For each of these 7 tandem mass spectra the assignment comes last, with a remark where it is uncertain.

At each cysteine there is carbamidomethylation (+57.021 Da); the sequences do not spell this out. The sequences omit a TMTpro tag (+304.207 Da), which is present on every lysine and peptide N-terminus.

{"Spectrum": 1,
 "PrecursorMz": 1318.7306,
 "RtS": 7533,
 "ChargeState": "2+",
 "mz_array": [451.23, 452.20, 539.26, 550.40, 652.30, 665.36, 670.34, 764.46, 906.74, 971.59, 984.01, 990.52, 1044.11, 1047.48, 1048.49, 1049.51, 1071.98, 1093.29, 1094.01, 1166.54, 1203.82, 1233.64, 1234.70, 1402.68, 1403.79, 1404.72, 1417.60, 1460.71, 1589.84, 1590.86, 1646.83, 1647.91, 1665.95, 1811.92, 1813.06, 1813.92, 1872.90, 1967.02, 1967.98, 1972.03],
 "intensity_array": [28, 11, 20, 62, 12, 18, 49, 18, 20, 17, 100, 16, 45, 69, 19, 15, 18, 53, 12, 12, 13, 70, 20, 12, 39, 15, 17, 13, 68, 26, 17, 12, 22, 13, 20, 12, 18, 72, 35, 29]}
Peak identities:
y1 451.23
y2 550.40
y3 665.36
y4 764.46
y6 990.52
y7 1047.48
y9 1233.64
y10 1665.95
y11 1813.06
y13 1967.02
y13^2+ 984.01
y15^2+ 1093.29
b2 539.26
b3 670.34
b6 971.59
b7 1403.79
b8 1460.71
b9 1589.84
b10 1646.83
b12 1872.90
b13 1972.03
b14^2+ 1044.11
b15^2+ 1094.01
b3-H2O 652.30
y7 isotope 1048.49
y9 isotope 1234.70
b7 isotope 1404.72
b9 isotope 1590.86
y11 isotope 1813.92
y13 isotope 1967.98
Best hit: FSMPGFKGEGPEVDVK
Confidence: confident
Mods: only the fixed ones; Theoretical neutral mass: 2635.4501 Da; Mass error: -1.3 ppm; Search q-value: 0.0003; Species: Homo sapiens; Measured neutral mass: 2635.447 Da

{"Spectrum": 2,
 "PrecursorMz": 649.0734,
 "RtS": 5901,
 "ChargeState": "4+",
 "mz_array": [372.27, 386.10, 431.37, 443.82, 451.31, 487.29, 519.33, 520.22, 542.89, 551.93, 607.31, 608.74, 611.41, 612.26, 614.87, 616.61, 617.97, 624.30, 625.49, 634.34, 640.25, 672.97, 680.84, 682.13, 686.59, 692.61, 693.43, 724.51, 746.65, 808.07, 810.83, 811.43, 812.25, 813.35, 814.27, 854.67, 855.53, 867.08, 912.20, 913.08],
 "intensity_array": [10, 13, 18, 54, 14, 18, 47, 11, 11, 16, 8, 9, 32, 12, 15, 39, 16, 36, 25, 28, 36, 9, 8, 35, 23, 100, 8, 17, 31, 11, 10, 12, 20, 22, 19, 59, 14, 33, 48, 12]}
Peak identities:
y1 451.31
y2 611.41
y3 724.51
y4^2+ 431.37
y8^2+ 682.13
y9^2+ 746.65
y10^2+ 810.83
y11^2+ 854.67
y12^2+ 912.20
y14^3+ 692.61
b2 519.33
b3 634.34
b5^2+ 443.82
b6^2+ 487.29
b7^2+ 551.93
b8^2+ 616.61
b12^2+ 867.08
b13^3+ 624.30
b8-H2O^2+ 607.31
b9^2+ or y8-H2O^2+ 672.97
b2 isotope 520.22
y2 isotope 612.26
Best hit: VDDHDSEEICLDHLCK
Confidence: confident
Mods: only the fixed ones; Theoretical neutral mass: 2592.2445 Da; Mass error: +7.7 ppm; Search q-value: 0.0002; Species: Homo sapiens; Measured neutral mass: 2592.264 Da

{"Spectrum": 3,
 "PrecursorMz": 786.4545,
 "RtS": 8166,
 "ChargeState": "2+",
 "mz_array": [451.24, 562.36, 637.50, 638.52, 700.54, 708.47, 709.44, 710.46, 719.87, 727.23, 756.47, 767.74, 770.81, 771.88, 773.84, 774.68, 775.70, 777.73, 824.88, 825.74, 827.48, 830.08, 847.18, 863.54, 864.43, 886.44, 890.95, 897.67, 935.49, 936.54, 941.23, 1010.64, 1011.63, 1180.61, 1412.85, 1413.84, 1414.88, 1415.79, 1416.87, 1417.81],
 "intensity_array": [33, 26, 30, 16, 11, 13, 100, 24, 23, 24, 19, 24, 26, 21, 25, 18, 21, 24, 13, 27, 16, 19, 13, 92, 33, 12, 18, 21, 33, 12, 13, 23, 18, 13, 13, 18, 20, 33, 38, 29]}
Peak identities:
y1 451.24
y2 637.50
y4 863.54
y5 1010.64
y7 1180.61
b3 562.36
b4 709.44
b6 935.49
prec-H2O^2+ 777.73
y2 isotope 638.52
b4 isotope 710.46
y4 isotope 864.43
b6 isotope 936.54
y5 isotope 1011.63
Best hit: SGLFPEWK
Confidence: confident
Mods: only the fixed ones; Theoretical neutral mass: 1570.9005 Da; Mass error: -3.8 ppm; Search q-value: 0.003; Species: Homo sapiens; Measured neutral mass: 1570.894 Da

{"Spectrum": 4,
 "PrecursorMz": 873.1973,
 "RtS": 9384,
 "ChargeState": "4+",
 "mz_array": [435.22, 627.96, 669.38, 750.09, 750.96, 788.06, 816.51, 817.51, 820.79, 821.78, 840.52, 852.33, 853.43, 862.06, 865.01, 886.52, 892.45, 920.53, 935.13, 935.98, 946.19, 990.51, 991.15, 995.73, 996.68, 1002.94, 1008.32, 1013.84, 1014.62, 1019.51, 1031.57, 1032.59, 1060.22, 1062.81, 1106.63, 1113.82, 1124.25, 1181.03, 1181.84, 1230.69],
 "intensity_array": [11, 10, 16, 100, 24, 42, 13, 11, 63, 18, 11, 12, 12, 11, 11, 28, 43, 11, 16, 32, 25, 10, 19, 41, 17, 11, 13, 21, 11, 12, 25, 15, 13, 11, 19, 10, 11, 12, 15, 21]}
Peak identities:
y3 435.22
y5 669.38
y6 816.51
y8 1031.57
y17^2+ 990.51
y27^3+ 1013.84
b15^2+ 946.19
b16^2+ 995.73
b18^2+ 1124.25
b19^2+ 1181.03
a5 840.52
y8 isotope 1032.59
Best hit: FDGMLLAMAQQHEGGVQELVNTFFSFLR
Confidence: probable
Mods: only the fixed ones; Theoretical neutral mass: 3488.7546 Da; Mass error: +1.6 ppm; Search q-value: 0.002; Species: Homo sapiens; Measured neutral mass: 3488.760 Da

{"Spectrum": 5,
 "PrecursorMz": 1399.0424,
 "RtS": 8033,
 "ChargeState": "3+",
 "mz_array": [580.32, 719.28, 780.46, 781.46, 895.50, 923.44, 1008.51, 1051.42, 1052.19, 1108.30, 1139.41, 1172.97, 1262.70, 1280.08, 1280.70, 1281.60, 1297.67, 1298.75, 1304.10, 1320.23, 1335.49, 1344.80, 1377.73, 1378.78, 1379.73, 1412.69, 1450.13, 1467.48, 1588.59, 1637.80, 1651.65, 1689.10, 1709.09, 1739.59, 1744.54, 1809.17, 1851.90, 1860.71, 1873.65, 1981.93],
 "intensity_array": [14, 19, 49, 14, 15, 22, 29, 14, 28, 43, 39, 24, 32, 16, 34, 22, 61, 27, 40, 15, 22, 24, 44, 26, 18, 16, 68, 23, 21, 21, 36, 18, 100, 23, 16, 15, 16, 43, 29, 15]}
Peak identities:
y2 580.32
y4 780.46
y5 895.50
y6 1008.51
y8 1297.67
y9 1412.69
y14^2+ 1108.30
y15^2+ 1172.97
y17^2+ 1280.08
y20^2+ 1467.48
b4 719.28
b9 1262.70
b10 1377.73
b14 1851.90
b21^2+ 1450.13
y4 isotope 781.46
y8 isotope 1298.75
b10 isotope 1378.78
Best hit: GDLETSNLQDMQSQEISGLKDCEIDAEEK
Confidence: confident
Mods: only the fixed ones; Theoretical neutral mass: 4194.0766 Da; Mass error: +6.9 ppm; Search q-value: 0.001; Species: Homo sapiens; Measured neutral mass: 4194.105 Da

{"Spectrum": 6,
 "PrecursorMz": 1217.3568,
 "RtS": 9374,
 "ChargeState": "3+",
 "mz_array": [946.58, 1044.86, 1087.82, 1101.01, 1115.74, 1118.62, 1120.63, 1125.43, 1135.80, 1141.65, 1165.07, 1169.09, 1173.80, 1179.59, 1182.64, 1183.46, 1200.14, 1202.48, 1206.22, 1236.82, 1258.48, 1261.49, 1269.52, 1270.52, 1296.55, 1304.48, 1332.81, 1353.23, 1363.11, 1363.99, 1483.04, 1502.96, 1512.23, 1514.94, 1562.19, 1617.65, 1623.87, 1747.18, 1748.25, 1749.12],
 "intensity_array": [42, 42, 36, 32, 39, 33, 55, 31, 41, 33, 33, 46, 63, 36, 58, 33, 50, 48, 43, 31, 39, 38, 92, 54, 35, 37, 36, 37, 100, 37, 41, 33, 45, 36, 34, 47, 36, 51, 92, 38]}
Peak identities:
y9 1332.81
y11 1502.96
y18^2+ 1118.62
y21^2+ 1304.48
y22^2+ 1353.23
y27^2+ 1623.87
b6 946.58
b11 1514.94
Best hit: VSLNNNPVSWVQTFGAEGLASLLDILKR
Confidence: probable
Mods: only the fixed ones; Theoretical neutral mass: 3649.0489 Da; Mass error: -0.1 ppm; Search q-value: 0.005; Species: Homo sapiens; Measured neutral mass: 3649.049 Da

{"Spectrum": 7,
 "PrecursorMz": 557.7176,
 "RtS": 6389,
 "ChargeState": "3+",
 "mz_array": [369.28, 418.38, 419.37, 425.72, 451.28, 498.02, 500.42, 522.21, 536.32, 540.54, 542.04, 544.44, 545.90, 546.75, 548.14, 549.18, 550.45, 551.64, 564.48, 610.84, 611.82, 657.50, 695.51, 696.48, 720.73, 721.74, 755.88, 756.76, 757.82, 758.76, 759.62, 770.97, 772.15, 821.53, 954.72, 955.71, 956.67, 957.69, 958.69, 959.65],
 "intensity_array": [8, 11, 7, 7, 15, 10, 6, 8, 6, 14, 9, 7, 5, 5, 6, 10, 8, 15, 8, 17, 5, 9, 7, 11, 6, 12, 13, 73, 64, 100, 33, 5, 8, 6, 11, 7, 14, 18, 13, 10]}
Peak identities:
y1 451.28
y2 564.48
y5 821.53
b1^2+ 369.28
b2^2+ 425.72
b4^2+ 498.02
b6^2+ 610.84
Best hit: KLGSLLK
Confidence: likely
Competing matches: KTLVGLK [unlikely]; KALSVLK [unlikely]
More than one peptide fits the precursor and some of the fragments.
Measured neutral mass: 1670.131 Da

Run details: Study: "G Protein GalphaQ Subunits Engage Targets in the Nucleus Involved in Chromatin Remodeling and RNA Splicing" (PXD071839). Taxonomy: Homo sapiens. Sample details: strain: HEK293A; material: cells; extract: streptavidin pulldown of biotinylated proteins; multiplexed conditions: Galphaq(Q209L)-TurboID, Galphaq(wild type)-TurboID, TurboID-CaaX control. The proteins were cleaved with trypsin. MS2 spectra: CID, acquired on Orbitrap Fusion. Expect fragment mass errors of up to 0.5 m/z.